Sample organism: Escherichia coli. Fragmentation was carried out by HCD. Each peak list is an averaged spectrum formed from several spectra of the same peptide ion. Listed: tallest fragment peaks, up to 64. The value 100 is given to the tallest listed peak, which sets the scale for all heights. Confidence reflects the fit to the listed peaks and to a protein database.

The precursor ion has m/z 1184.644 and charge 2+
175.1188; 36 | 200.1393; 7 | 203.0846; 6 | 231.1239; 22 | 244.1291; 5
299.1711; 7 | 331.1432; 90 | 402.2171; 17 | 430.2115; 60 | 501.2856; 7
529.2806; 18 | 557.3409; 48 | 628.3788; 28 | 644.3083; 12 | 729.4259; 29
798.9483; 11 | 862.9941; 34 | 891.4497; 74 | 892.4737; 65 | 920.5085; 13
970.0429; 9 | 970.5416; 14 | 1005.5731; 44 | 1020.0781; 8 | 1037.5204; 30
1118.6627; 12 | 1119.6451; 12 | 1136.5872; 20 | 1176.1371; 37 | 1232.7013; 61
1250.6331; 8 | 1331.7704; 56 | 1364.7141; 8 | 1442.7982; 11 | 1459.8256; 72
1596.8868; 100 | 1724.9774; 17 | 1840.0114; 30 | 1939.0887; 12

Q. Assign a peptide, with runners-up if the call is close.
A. MAQVVDKHQVNILYTAPTAIR
Conf.: almost certain, 99%
Alternative assignments: none

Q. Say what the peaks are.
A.
175.1188,y1
203.0846,b2
244.1291,internal-DK
299.1711,internal-AQV
331.1432,b3
402.2171,a4
430.2115,b4
501.2856,a5
529.2806,b5
557.3409,y5
628.3788,y6
644.3083,b6
729.4259,y7
798.9483,y14²⁺
862.9941,y15²⁺
891.4497,b8-H2O
920.5085,y16²⁺
970.0429,y17²⁺
970.5416,y17²⁺ M+1
1005.5731,y9
1037.5204,b9
1118.6627,y10
1136.5872,b10
1176.1371,precursor-NH3²⁺
1232.7013,y11
1250.6331,b11
1331.7704,y12
1442.7982,y13-NH3
1459.8256,y13
1596.8868,y14
1724.9774,y15
1840.0114,y16
1939.0887,y17

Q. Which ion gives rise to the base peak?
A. It is y14 at m/z 1596.8868: the last 14 residues (HQVNILYTAPTAIR), charge 1+.

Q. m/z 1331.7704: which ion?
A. m/z 1331.7704 is identified as y12, representing the last 12 residues (VNILYTAPTAIR), charge 1+.

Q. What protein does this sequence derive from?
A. Acetyl-coenzyme A synthetase (acs, P27550), residues 342 to 362.